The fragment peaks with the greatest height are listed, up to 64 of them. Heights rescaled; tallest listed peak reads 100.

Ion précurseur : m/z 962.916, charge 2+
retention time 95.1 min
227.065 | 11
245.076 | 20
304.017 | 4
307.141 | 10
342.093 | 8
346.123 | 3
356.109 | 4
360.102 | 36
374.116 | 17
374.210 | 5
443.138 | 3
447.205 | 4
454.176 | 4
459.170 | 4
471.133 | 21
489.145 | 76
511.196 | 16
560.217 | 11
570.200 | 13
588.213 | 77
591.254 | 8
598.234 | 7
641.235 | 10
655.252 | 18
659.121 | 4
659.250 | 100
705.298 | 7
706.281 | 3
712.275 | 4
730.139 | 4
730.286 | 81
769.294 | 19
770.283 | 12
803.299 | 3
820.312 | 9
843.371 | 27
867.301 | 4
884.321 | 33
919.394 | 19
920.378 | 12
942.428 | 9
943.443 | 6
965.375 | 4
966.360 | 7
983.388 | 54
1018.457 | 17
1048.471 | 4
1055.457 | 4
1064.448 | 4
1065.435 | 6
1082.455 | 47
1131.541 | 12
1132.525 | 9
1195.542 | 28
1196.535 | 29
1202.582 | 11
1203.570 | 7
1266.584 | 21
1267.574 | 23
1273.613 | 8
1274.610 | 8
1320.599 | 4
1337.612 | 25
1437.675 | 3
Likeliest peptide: GDEDIEALVVDNGSGM[+15.9949]C[+57.0215]K, near certain, 99%
Modifications: oxidation on M16 and carbamidomethylation on C17
Chemical formula: C76H125N21O33S2
Theoretical neutral mass: 1923.8190 Da
Matched intensity: 63%
Bond coverage: 11 of 17
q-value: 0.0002
Precursor neutral mass: 1923.817 Da
Peak annotations: 307.14 [y2+], 454.18 [y3+], 511.20 [y4+], 598.23 [y5+], 655.25 [y6+], 769.29 [y7+], 884.32 [y8+], 983.39 [y9+], 1082.46 [y10+], 1195.54 [y11+], 1266.58 [y12+], 659.25 [b6+], 730.29 [b7+], 843.37 [b8+], 591.25 [y6-CH4SO+], 705.30 [y7-CH4SO+], 867.30 [y8-NH3+], 919.39 [y9-CH4SO+], 965.38 [y9-H2O+], 966.36 [y9-NH3+], 1018.46 [y10-CH4SO+], 1064.45 [y10-H2O+], 1065.44 [y10-NH3+], 1131.54 [y11-CH4SO+], 1202.58 [y12-CH4SO+], 641.24 [b6-H2O+], 712.28 [b7-H2O+], 227.07 [int. DE-H2O], 245.08 [int. DE], 342.09 [int. DED-H2O], 360.10 [int. DED], 1196.54 [y11+ isotope]

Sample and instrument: Enzyme: trypsin. Instrument = Q Exactive HF; fragmentation = HCD.